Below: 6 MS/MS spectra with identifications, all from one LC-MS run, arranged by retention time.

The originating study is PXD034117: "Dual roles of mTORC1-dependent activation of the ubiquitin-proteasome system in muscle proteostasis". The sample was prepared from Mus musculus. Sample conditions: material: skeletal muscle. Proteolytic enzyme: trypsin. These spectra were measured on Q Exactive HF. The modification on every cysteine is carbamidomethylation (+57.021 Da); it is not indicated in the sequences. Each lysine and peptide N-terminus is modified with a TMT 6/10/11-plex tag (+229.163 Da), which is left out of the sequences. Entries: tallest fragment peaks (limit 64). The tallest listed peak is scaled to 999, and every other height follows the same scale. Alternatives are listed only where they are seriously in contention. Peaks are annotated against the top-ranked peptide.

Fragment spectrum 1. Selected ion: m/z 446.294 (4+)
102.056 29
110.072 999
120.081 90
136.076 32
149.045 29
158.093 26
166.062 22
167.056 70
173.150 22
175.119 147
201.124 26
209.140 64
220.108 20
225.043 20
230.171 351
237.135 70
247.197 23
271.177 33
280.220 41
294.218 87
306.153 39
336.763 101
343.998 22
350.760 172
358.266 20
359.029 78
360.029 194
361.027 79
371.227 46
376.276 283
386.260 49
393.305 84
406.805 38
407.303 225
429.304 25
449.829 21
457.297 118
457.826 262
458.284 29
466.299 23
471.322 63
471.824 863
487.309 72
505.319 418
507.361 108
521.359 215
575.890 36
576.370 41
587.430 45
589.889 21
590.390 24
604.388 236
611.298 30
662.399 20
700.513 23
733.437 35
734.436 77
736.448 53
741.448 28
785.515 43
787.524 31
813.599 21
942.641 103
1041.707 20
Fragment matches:
ion	m/z
y(1) +K	376.28
y(2) +E	505.32
y(3) +V	604.39
y(4) +H	741.45
y(4)^2	371.23
b(1) +K	587.43
b(1)^2	294.22
b(2) +I	700.51
b(2)^2	350.76
b(3) +I	813.60
b(3)^2	407.30
b(4) +E	942.64
b(4)^2	471.82
b(5) +V	1041.71
b(5)^2	521.36
b(6)^2 +H	589.89
y(1)-18	358.27
y(2)-18	487.31
int. VH-28	209.14
int. VH	237.14
imm(E)	102.06
imm(H)	110.07
intact tag	230.17
b(6)^2+i	590.39
Potential peptides:
1. KIIEVHVEK (99%)

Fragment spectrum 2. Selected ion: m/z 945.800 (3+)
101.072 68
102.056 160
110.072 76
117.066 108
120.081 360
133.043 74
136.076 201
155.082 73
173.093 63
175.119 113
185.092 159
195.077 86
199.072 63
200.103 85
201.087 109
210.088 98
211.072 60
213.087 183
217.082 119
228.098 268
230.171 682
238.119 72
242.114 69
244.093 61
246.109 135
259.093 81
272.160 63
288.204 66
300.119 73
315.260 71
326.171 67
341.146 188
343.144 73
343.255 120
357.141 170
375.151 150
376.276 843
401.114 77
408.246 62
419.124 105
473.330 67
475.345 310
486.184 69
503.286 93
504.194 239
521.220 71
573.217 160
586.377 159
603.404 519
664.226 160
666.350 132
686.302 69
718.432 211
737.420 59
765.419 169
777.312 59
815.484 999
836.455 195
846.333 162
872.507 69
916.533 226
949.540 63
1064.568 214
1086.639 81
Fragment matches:
ion	m/z
y(1) +R	175.12
b(1) +L	343.26
b(2) +C	503.29
b(3) +Y	666.35
b(4) +V	765.42
b(5) +A	836.46
b(6) +L	949.54
b(7) +D	1064.57
a(1)	315.26
a(4)	737.42
imm(Q)	101.07
imm(E)	102.06
imm(F)	120.08
imm(C(cam))	133.04
imm(Y)	136.08
intact tag	230.17
Potential peptides:
1. LCYVALDFEQEM(+15.99)VTAAASSSLER (90%)

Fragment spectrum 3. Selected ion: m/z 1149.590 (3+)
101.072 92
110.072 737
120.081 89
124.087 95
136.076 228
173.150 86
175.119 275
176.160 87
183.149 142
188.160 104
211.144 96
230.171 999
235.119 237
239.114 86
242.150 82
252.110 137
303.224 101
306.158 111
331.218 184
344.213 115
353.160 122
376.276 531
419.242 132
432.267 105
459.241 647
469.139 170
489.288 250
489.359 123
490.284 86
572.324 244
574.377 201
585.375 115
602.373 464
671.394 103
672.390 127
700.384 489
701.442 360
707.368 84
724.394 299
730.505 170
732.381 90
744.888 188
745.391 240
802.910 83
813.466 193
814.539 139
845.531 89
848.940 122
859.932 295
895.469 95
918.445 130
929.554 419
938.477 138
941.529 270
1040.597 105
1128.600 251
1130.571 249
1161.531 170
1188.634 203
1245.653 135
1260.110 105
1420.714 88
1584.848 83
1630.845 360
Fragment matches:
ion	m/z
y(1) +K	376.28
y(2) +I	489.36
y(4) +QL	730.51
y(5) +D	845.53
y(13)^2	895.47
b(1) +N	344.21
b(2) +D	459.24
b(3) +L	572.32
b(4) +Q	700.38
b(5) +L	813.47
b(6) +Q	941.53
b(7) +V	1040.60
a(4)	672.39
imm(Q)	101.07
intact tag	230.17
Potential peptides:
1. NDLQLQVQSEADSLADAEERCDQLIK (90%)

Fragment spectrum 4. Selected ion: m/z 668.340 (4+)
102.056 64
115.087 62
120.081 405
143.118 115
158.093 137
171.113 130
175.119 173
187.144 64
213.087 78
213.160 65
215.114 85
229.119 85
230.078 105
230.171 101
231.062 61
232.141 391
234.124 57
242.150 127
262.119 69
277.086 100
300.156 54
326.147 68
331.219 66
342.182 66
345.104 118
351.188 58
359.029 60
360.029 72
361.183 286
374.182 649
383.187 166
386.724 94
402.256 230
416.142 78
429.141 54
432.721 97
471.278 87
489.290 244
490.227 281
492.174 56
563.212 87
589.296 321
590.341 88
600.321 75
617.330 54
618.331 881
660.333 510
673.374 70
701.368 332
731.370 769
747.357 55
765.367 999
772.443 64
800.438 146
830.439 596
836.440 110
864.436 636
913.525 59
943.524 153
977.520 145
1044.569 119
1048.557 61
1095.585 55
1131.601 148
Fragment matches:
ion	m/z
y(1) +R	175.12
y(2) +G	232.14
y(3) +E	361.18
y(4) +E	490.23
y(5) +V	589.30
y(6) +A	660.33
y(7) +A	731.37
y(8) +V	830.44
y(9) +I	943.52
y(10) +T	1044.57
y(11) +S	1131.60
b(1) +T	331.22
b(2) +A	402.26
b(3) +S	489.29
b(4) +E	618.33
b(5) +M(+15.99)	765.37
b(6) +V	864.44
b(7) +L	977.52
b(8) +A	1048.56
y(1)-17	158.09
y(2)-17	215.11
b(3)-18	471.28
b(4)-18	600.32
b(5)-64	701.37
b(5)-18	747.36
b(6)-64	800.44
b(7)-64	913.53
a(6)	836.44
int. VA-28	143.12
int. VA	171.11
int. VL	213.16
int. VE	229.12
int. DN	230.08
int. DD	231.06
int. NF-28	234.12
int. VAA	242.15
int. NF	262.12
int. EM(+15.99)	277.09
int. LAD	300.16
int. DDN	345.10
int. ADDN	416.14
int. DDNF	492.17
imm(E)	102.06
imm(F)	120.08
intact tag	230.17
Potential peptides:
1. TASEM(+15.99)VLADDNFSTIVAAVEEGR (90%)

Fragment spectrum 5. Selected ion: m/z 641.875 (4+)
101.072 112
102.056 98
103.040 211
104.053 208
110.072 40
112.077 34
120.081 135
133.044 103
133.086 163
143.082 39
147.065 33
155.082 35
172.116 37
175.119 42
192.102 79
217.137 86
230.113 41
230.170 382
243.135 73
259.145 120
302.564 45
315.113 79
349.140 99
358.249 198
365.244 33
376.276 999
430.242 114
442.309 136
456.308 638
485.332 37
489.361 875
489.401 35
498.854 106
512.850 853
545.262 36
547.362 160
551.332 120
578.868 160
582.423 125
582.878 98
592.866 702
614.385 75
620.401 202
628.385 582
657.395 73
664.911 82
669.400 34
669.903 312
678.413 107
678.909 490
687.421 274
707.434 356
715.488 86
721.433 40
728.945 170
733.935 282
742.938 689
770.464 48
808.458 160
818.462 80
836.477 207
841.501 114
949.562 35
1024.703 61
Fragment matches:
ion	m/z
y(1) +K	376.28
y(2) +I	489.36
y(3) +M	620.40
y(4) +S	707.43
y(5) +E	836.48
y(6) +L	949.56
b(3) +AGK	715.49
b(3)^2	358.25
b(5)^2 +PV	456.31
b(6) +I	1024.70
b(6)^2	512.85
b(7)^2 +C	592.87
b(8)^2 +A	628.39
b(9)^2 +T	678.91
b(10)^2 +Q	742.94
b(11)^2 +M	808.46
y(5)-18	818.46
b(9)-18^2	669.90
b(10)-18^2	733.94
int. TQ	230.11
int. LE	243.14
imm(Q)	101.07
imm(E)	102.06
imm(M)	104.05
imm(C(cam))	133.04
intact tag	230.17
Potential peptides:
1. AGKPVICATQMLESMIK (99%)

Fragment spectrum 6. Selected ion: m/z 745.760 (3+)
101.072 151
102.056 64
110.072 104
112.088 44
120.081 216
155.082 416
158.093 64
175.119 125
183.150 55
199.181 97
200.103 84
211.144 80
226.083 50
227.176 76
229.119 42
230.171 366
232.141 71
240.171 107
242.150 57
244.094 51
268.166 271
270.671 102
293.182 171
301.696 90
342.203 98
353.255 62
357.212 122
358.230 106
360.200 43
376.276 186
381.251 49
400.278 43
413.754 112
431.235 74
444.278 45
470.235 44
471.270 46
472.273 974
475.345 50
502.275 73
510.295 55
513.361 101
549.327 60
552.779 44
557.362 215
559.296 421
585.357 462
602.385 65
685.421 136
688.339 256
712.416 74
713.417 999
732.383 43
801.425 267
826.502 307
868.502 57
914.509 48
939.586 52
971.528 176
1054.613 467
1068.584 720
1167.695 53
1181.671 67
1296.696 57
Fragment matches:
ion	m/z
y(1) +R	175.12
y(2) +G	232.14
y(3) +Q	360.20
y(4) +A	431.24
y(5) +A	502.28
y(6) +G	559.30
y(7) +E	688.34
y(8) +I	801.43
y(9) +I	914.51
y(10) +G	971.53
y(11) +P	1068.58
y(12) +L	1181.67
y(13) +D	1296.70
b(2) +GA	358.23
b(3) +N	472.27
b(4) +I	585.36
b(5) +Q	713.42
b(6) +L	826.50
b(7) +L	939.59
b(8) +D	1054.61
b(9) +L	1167.70
y(1)-17	158.09
a(3)	444.28
a(4)	557.36
a(5)	685.42
int. PG	155.08
int. LP-28	183.15
int. LL-28	199.18
int. AQ	200.10
int. LP	211.14
int. LL	227.18
int. LD	229.12
int. IQ	242.15
int. LPG	268.17
int. LLD	342.20
int. LPGI	381.25
int. PGIIE	510.30
imm(Q)	101.07
imm(E)	102.06
imm(R-17)	112.09
intact tag	230.17
Potential peptides:
1. GANIQLLDLPGIIEGAAQGR (99%)